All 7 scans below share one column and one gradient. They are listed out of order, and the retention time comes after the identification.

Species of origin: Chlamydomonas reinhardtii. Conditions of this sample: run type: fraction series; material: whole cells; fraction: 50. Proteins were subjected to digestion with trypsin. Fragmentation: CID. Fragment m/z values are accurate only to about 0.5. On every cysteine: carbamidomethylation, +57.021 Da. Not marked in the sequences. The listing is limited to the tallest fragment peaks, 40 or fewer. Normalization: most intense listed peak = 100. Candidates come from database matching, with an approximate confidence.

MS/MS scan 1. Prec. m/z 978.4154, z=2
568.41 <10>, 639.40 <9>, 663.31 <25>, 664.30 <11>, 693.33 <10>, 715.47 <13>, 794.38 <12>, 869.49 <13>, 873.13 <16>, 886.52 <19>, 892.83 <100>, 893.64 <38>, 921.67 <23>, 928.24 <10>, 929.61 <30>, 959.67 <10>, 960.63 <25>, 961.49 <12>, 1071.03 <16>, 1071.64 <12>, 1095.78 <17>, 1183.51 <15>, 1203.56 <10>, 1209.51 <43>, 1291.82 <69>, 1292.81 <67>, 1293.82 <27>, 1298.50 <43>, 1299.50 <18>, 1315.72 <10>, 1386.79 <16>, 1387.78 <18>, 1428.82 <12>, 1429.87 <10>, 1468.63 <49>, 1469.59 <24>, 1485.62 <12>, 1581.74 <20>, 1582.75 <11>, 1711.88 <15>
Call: NPYLGIDCNDTGTNDMR - 99%
Fragment matches:
mz,ion
693.33,y6
794.38,y7
1183.51,y10
1298.50,y11
1468.63,y13
1581.74,y14
873.13,y15++
921.67,y16++
1299.50,y11 isotope
1469.59,y13 isotope
1582.75,y14 isotope
tR = 41.1 min

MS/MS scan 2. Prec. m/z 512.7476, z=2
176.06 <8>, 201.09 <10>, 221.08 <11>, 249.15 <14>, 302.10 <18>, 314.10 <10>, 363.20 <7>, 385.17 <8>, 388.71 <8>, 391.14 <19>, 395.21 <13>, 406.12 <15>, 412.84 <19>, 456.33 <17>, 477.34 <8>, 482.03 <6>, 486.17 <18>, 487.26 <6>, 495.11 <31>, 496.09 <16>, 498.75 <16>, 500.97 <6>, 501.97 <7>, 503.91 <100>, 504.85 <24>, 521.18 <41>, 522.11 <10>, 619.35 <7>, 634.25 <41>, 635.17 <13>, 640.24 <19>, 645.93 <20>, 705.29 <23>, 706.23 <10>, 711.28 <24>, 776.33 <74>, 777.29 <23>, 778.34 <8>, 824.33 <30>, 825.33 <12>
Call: FTAALDACR - 99%
Fragment matches:
mz,ion
406.12,y3
521.18,y4
634.25,y5
705.29,y6
776.33,y7
388.71,y7++
249.15,b2
391.14,b4
619.35,b6
302.10,b3-H2O
486.17,b5-H2O
221.08,a2
363.20,a4
503.91,precursor-H2O++
522.11,y4 isotope
635.17,y5 isotope
706.23,y6 isotope
777.29,y7 isotope
tR = 27.8 min

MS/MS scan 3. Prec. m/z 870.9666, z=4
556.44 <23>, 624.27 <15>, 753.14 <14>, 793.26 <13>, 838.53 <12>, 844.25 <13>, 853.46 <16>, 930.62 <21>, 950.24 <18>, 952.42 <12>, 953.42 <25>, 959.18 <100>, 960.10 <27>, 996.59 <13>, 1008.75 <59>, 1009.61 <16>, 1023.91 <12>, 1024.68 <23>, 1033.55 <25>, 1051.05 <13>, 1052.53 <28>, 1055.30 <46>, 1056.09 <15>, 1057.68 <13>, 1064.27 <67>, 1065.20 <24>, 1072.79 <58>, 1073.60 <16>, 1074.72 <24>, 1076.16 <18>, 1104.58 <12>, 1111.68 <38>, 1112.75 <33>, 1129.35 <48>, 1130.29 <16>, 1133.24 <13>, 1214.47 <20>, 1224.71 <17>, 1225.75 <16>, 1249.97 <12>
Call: AALADGKATLAAGLIQVGTLKYHLHEVDEAYNK - 99%
Fragment matches:
mz,ion
624.27,y5
838.53,y7
1104.58,y9
930.62,y15++
959.18,y16++
1008.75,y17++
1072.79,y18++
1129.35,y19++
1214.47,y21++
1249.97,y22++
952.42,y26+++
1052.53,y29+++
1076.16,y30+++
1111.68,b13
556.44,b13++
1224.71,b14
1064.27,b22++
793.26,b24+++
953.42,b28+++
1055.30,b22-H2O++
1112.75,b13 isotope
1225.75,b14 isotope
tR = 50.4 min

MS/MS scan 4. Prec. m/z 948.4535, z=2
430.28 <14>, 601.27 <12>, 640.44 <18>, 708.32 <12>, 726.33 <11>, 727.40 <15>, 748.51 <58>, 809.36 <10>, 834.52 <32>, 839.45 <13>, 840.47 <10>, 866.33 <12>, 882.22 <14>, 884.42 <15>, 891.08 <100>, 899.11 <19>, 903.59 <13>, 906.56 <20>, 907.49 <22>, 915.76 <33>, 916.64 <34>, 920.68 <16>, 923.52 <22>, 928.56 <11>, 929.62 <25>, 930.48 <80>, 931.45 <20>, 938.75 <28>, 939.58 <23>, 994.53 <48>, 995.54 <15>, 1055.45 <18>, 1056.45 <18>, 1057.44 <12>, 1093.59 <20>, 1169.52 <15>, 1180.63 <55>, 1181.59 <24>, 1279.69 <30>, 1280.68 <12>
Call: DIGDTDVSVANTERFEK - 99%
Fragment matches:
mz,ion
708.32,y5
809.36,y6
923.52,y7
994.53,y8
1093.59,y9
1180.63,y10
1279.69,y11
640.44,y11++
748.51,y13++
834.52,y15++
891.08,y16++
906.56,y7-NH3
884.42,b9-H2O
995.54,y8 isotope
1181.59,y10 isotope
1280.68,y11 isotope
tR = 38.3 min

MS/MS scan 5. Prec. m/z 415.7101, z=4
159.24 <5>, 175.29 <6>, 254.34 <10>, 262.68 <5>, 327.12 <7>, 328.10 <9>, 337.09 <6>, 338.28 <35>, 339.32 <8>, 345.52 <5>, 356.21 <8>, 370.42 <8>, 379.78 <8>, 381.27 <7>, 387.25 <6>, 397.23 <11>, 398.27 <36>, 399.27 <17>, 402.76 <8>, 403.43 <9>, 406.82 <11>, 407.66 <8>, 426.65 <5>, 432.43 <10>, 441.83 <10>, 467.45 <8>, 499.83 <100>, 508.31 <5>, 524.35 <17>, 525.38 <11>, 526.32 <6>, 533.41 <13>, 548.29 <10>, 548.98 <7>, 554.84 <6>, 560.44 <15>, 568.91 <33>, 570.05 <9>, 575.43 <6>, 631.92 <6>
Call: YPHLVGHFGGAWYR - 99%
Fragment matches:
mz,ion
175.29,y1
338.28,y2
524.35,y3
575.43,y10++
631.92,y11++
499.83,y13+++
398.27,b3
402.76,b7++
533.41,b10++
356.21,b10+++
568.91,b11++
441.83,b12+++
159.24,Imm-W
tR = 40.9 min

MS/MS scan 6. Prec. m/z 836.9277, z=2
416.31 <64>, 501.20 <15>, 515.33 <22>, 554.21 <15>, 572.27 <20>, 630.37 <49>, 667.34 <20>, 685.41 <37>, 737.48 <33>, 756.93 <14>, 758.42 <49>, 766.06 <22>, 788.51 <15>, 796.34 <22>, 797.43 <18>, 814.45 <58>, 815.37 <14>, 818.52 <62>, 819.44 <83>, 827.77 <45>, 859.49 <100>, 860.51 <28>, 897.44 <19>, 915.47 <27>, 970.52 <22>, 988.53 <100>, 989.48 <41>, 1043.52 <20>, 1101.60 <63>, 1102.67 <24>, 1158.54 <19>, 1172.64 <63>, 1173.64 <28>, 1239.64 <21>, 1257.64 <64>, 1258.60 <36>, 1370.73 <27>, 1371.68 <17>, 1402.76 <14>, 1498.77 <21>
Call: AAQTEALETQDVLQR - 99%
Fragment matches:
mz,ion
416.31,y3
515.33,y4
630.37,y5
758.42,y6
859.49,y7
988.53,y8
1101.60,y9
1172.64,y10
1402.76,y12
766.06,y13++
501.20,b5
572.27,b6
685.41,b7
814.45,b8
915.47,b9
1043.52,b10
1158.54,b11
1257.64,b12
1370.73,b13
1498.77,b14
970.52,y8-H2O
756.93,y13-H2O++
554.21,b6-H2O
667.34,b7-H2O
796.34,b8-H2O
897.44,b9-H2O
1239.64,b12-H2O
827.77,precursor-H2O++
815.37,b8 isotope
860.51,y7 isotope
989.48,y8 isotope
1102.67,y9 isotope
1173.64,y10 isotope
1258.60,b12 isotope
1371.68,b13 isotope
tR = 37.5 min

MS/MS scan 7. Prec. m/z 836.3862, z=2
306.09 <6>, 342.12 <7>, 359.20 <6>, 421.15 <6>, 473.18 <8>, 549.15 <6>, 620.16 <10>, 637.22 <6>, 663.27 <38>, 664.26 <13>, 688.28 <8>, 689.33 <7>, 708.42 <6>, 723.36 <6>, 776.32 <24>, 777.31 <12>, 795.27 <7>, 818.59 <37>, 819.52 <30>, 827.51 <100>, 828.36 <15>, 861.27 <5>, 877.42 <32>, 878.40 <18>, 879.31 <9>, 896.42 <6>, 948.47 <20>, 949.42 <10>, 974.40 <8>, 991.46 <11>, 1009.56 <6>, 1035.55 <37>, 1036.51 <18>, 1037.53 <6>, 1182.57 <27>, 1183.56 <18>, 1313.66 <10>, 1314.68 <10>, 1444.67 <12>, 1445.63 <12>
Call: QVMMFSATLNQDMR - 99%
Fragment matches:
mz,ion
306.09,y2
421.15,y3
549.15,y4
663.27,y5
776.32,y6
877.42,y7
948.47,y8
1035.55,y9
1182.57,y10
1313.66,y11
1444.67,y12
359.20,b3
637.22,b5
795.27,b7
896.42,b8
1009.56,b9
342.12,b3-NH3
473.18,b4-NH3
620.16,b5-NH3
991.46,b9-H2O
827.51,precursor-H2O++
664.26,y5 isotope
949.42,y8 isotope
1036.51,y9 isotope
1183.56,y10 isotope
1314.68,y11 isotope
1445.63,y12 isotope
tR = 49.9 min